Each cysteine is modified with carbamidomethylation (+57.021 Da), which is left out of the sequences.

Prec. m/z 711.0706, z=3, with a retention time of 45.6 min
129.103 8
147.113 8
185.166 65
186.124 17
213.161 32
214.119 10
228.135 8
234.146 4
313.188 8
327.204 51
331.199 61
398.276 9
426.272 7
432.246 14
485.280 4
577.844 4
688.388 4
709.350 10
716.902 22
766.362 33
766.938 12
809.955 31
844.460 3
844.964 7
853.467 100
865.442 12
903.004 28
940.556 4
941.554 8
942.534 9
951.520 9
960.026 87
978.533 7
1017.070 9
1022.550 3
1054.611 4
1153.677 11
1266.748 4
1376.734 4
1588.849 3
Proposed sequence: VINVSSVGGRLAIVGGGYTPSK
Confidence: confident, 99%
Mods: none | Precursor mass error: +4.8 ppm | Matched intensity: 86% | Cleavages seen: 14 of 21 | From protein: Dehydrogenase/reductase SDR family member 9 (DHRS9, Q9BPW9) | Position in protein: 159-180 | Neutral mass: 2130.190 Da | Residues whose order the peaks leave open: V1-I2, S6-V7, G9-R10, L11-A12, V14-G15, G16-Y18
Peak annotations: y1-H2O at 129.103, y1 at 147.113, a2 at 185.166, int NV-CO at 186.124, b2 at 213.161, int NV at 214.119, int IN at 228.135, y2 at 234.146, y3-H2O at 313.188, b3 at 327.204, y3 at 331.199, a4 at 398.276, b4 at 426.272, y4 at 432.246, b10++ at 485.280, y14++ at 688.388, y7 at 709.350, y15++ at 716.902, y17++ at 809.955, y18-H2O++ at 844.460, y18-NH3++ at 844.964, y18++ at 853.467, y9 at 865.442, y19++ at 903.004, y20++ at 960.026, y10 at 978.533, b12 at 1153.677, b13 at 1266.748

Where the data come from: The sample is from Homo sapiens. Cleaved with trypsin. Ions fragmented via HCD.